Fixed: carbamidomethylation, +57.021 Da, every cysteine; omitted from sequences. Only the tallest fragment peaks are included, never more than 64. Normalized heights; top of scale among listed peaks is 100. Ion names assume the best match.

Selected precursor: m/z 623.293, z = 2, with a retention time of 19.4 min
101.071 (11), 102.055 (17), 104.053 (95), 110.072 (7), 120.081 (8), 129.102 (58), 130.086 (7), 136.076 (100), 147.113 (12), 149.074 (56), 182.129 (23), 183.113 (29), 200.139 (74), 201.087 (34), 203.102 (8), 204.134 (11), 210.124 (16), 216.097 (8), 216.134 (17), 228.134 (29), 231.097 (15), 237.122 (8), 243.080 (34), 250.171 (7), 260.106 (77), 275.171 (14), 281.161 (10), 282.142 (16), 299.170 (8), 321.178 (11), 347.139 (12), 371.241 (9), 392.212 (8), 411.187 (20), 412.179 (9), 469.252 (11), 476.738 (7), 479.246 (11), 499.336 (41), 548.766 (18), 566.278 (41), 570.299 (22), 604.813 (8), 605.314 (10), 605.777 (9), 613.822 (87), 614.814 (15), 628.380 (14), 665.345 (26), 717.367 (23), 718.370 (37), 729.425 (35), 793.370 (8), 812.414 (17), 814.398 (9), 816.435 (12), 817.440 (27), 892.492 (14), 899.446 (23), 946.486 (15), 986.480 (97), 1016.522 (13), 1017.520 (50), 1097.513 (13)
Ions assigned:
- 147.113: y1 +K
- 321.178: y3 +SS
- 392.212: y4 +A
- 479.246: y5 +S
- 566.278: y6 +S
- 665.345: y7 +V
- 812.414: y8 +F
- 899.446: y9 +S
- 986.480: y10 +S
- 260.106: b2 +MQ
- 347.139: b3 +S
- 129.102: y1-H2O
- 130.086: y1-NH3
- 216.134: y2-H2O
- 1097.513: y11-NH3
- 548.766: y11-H2O++
- 243.080: b2-NH3
- 101.071: Imm-Q
- 104.053: Imm-M
- 120.081: Imm-F
Putative peptide: MQSSFVSSASSK (prob. 99%)
Mods: none
Explained intensity: 37%
Protein match: Paramyosin (PSYICH_LOCUS13448, A0A9P0GJG3)
Position in protein: 192-203
Taxon: Psylliodes chrysocephalus
Stretches of unproven order: M1-Q2

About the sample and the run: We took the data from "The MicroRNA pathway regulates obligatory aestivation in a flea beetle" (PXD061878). Sampled organism(s): Psylliodes chrysocephalus. Sample conditions: material: whole body, adult females (pool of 4). Proteins were proteolysed with trypsin. Data were collected with HCD fragmentation on Q Exactive.